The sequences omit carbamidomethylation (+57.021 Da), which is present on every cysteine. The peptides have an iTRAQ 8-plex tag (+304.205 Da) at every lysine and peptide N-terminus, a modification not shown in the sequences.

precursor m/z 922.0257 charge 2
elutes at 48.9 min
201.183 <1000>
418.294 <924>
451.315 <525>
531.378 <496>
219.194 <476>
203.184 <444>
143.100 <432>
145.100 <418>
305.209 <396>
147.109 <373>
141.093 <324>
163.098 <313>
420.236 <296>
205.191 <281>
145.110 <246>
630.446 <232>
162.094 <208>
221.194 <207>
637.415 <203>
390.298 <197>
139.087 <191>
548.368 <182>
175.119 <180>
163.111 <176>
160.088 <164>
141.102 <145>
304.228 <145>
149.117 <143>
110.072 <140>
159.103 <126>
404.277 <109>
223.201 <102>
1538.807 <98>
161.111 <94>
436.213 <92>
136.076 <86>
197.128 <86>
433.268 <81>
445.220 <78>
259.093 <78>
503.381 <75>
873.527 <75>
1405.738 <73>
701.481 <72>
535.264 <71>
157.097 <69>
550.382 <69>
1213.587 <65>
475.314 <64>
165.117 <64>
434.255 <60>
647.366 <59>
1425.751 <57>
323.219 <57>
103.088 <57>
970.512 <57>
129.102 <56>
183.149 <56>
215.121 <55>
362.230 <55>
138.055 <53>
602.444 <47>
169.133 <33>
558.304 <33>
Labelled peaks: tag ion (305.209), a1+ (390.298), b1+ (418.294), y1+ (451.315), a2+ (503.381), b2+ (531.378), y2+ (550.382), a3+ (602.444), b3+ (630.446), y3+ (637.415), b4+ (701.481), b6+ (873.527), y6+ (970.512), y9+ (1213.587), y11+ (1425.751)
Sequence: ILVAGDSMDSVK (99%)
Chemical formula: C66[13C]14H139N19[15N]2O25S | Calculated monoisotopic mass: 1842.0382 Da | Bonds covered: 8 of 11 | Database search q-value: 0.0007 | Taxon: Homo sapiens | Precursor neutral mass: 1842.037 Da | Residues the ladder does not order: G5-D6, S7-D9

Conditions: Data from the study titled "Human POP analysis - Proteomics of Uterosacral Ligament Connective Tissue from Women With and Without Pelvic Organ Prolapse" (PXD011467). Organism(s): Homo sapiens. Recorded for this sample: material: uterosacral ligament connective tissue. The digest was prepared with trypsin. The measurements were made on Q Exactive.